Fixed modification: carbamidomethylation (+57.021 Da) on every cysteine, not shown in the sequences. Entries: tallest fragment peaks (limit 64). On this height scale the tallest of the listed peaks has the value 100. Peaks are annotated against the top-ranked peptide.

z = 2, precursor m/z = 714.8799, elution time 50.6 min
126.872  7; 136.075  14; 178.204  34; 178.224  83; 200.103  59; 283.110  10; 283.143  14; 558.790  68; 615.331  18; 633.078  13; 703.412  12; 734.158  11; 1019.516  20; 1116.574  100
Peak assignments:
y7 1019.516
y8 1116.574
y8++ 558.790
y9++ 615.331
b2 200.103
Candidates: {"AQIPK[GG]MEQELK": "medium", "AQIPKMEQELK[GG]": "very low"}
The doubt is over which residue is modified.
Protein: DCN1-like protein 1 (DCUN1D1, Q96GG9); Position in protein: 139-149; Observed mass: 1427.745 Da

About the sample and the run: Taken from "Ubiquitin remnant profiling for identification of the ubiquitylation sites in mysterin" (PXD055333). Organism of origin: Homo sapiens. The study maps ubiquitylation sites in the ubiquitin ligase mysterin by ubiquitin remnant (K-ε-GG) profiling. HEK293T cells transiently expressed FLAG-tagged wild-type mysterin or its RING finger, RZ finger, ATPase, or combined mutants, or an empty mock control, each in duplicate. Conditions of this sample: strain: HEK293T; material: cells; genotype: mysterin ATPase mutant (K2426A/K2775A) overexpression; extract: K-ε-GG ubiquitin remnant peptide enrichment. Peptides were generated by digestion with trypsin. MS2 spectra: HCD, acquired on Orbitrap Fusion Lumos.